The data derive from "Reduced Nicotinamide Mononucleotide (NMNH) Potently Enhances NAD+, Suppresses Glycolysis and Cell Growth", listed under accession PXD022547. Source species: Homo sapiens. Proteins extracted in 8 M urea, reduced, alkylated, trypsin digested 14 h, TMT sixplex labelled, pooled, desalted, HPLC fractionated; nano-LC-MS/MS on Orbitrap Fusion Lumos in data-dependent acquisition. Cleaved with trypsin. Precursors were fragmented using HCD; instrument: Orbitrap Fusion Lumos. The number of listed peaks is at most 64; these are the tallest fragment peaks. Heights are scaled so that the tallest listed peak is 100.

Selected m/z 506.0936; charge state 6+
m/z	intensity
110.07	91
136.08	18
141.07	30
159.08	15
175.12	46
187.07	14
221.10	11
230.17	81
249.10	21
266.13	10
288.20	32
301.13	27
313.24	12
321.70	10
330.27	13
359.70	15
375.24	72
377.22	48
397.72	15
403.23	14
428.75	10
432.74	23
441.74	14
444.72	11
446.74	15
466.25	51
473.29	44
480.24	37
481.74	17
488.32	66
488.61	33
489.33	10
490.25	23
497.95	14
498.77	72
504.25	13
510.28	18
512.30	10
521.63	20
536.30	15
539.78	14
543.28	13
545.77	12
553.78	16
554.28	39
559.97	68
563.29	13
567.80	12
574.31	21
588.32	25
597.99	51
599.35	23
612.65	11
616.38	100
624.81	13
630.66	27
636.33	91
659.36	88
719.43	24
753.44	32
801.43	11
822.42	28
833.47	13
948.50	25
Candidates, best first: {"ADK(+229.16)DYHFK(+229.16)VDNDENEHQLSLR": "99%"}
Chemical formula: C126[13C]8H205N35[15N]2O43
Precursor error: -0.7 ppm
Bond coverage: 18 of 20
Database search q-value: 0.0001
Species: Homo sapiens
Matched peaks:
  110.07 Imm-H
  136.08 Imm-Y
  159.08 a2
  175.12 y1
  187.07 b2
  230.17 intact tag
  266.13 internal HQ
  288.20 y2
  301.13 internal YH
  375.24 y3
  377.22 y6(2+)
  432.74 y7-18(2+)
  441.74 y7(2+)
  473.29 internal DK(+229.16)
  480.24 b6(2+)
  488.32 y4
  488.61 b8(3+)
  490.25 y8-17(2+)
  498.77 y8(2+)
  521.63 b9(3+)
  553.78 b7(2+)
  554.28 y9-18(2+)
  559.97 b10(3+)
  563.29 y9(2+)
  588.32 internal DK(+229.16)D
  597.99 b11(3+)
  599.35 y5-17
  616.38 y5
  636.33 b12(3+)
  659.36 b4
  719.43 internal FK(+229.16)VD
  753.44 y6
  822.42 b5